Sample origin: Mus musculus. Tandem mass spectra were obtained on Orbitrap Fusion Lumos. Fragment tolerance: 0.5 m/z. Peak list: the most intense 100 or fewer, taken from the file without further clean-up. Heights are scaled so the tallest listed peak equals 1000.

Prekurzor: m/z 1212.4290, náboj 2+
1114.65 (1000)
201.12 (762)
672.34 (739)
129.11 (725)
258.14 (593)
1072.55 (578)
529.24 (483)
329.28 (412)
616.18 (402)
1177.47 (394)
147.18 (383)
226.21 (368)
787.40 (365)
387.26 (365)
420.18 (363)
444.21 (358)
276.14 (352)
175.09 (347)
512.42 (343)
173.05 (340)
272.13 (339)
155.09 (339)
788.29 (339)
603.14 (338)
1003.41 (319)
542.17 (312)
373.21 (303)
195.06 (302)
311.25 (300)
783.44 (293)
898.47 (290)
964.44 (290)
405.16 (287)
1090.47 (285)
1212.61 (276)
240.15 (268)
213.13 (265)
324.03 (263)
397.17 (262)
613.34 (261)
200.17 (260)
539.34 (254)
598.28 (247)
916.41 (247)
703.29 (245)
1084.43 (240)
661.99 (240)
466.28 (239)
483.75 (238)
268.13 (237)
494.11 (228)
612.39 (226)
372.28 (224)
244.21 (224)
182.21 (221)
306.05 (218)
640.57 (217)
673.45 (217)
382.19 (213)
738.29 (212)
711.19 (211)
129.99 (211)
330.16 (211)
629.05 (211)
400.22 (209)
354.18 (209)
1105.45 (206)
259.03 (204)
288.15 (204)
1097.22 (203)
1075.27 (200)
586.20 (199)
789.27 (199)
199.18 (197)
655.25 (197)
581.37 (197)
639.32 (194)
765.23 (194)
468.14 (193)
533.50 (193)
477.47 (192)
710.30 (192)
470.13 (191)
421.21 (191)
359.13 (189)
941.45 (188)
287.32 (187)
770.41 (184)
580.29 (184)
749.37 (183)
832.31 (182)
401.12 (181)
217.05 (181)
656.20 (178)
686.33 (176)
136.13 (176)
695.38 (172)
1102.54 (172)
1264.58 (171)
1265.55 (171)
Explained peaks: nothing assigned
First choice: no peptide assigned
Neutral mass: 2422.843 Da